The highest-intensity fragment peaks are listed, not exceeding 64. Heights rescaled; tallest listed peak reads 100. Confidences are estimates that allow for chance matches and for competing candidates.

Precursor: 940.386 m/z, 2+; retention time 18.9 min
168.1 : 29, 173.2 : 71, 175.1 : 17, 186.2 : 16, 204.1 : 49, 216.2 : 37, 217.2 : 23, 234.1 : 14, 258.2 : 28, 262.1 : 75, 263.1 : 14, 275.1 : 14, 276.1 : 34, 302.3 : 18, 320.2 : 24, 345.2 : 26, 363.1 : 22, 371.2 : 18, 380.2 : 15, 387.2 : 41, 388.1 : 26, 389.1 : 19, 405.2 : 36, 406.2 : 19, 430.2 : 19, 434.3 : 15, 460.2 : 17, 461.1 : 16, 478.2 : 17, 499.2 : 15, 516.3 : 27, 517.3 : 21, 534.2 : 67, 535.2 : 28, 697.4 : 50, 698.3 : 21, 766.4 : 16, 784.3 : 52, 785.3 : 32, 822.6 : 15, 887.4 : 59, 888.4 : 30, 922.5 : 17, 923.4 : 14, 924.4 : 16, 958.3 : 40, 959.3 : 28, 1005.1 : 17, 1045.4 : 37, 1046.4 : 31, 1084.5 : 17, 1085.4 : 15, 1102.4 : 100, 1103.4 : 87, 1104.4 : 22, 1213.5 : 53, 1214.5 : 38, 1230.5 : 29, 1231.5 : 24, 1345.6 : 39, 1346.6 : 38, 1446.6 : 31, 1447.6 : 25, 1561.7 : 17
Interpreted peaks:
276.1 y2
405.2 y3
534.2 y4
697.4 y5
784.3 y6
887.4 y7
958.3 y8
1045.4 y9
1102.4 y10
1230.5 y11
1345.6 y12
1446.6 y13
173.2 b2
320.2 b3
434.3 b4
922.5 b9
258.2 y2-H2O
387.2 y3-H2O
516.3 y4-H2O
766.4 y6-H2O
1084.5 y10-H2O
1213.5 y11-NH3
302.3 b3-H2O
698.3 y5 isotope
785.3 y6 isotope
888.4 y7 isotope
959.3 y8 isotope
1103.4 y10 isotope
1214.5 y11-NH3 isotope
1231.5 y11 isotope
1447.6 y13 isotope
Candidate: TAFNTDQGSACSYEEEK
How sure: 99%
Modifications: none | Molecular formula: C77H114N20O33S | Calculated monoisotopic mass: 1878.7578 Da | Cleavages seen: 14 of 16 | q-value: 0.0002 | Precursor neutral mass: 1878.757 Da | Stretches of unproven order: T1-A2, E16-K17

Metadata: Sample organism: Mus musculus. Enzyme used for proteolysis: trypsin. Which instrument and fragmentation? Orbitrap Fusion Lumos and HCD. The fragment scans are low resolution (about ±0.5 m/z).